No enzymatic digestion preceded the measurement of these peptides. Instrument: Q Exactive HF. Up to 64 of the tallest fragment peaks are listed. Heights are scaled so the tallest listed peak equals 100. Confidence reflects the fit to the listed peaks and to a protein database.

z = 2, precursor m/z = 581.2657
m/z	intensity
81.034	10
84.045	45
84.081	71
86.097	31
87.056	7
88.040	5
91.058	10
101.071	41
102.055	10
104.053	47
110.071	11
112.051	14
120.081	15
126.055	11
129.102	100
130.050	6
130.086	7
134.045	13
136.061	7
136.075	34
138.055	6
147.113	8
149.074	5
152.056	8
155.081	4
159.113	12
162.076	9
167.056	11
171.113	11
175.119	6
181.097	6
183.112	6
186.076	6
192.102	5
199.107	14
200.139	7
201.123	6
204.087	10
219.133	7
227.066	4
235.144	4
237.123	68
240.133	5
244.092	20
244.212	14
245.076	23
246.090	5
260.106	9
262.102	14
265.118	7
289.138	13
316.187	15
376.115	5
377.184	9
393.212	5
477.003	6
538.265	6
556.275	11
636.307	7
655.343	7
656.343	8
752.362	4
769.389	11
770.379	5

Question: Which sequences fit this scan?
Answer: TYKYVNMQD
Match probability: 99%

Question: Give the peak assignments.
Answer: 134.045 = y1 | 262.102 = y2 | 265.118 = b2 | 393.212 = b3 | 556.275 = b4 | 655.343 = b5 | 769.389 = b6 | 244.092 = y2-H2O | 245.076 = y2-NH3 | 376.115 = y3-NH3 | 538.265 = b4-H2O | 752.362 = b6-NH3 | 237.123 = a2 | 377.184 = int. YVN | 84.045 = immonium Q-NH3 | 84.081 = immonium K-NH3 | 87.056 = immonium N | 88.040 = immonium D | 101.071 = immonium Q | 104.053 = immonium M | 136.075 = immonium Y

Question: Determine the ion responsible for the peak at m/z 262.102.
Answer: The peak at m/z 262.102 belongs to y2, i.e. the last 2 residues (QD), charge 1+.

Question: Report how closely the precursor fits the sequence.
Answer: Computed m/z 581.2659, giving -0.3 ppm error.

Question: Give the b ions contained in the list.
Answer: b2, b3, b4, b5 and b6.

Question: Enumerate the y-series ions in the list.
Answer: y1 and y2.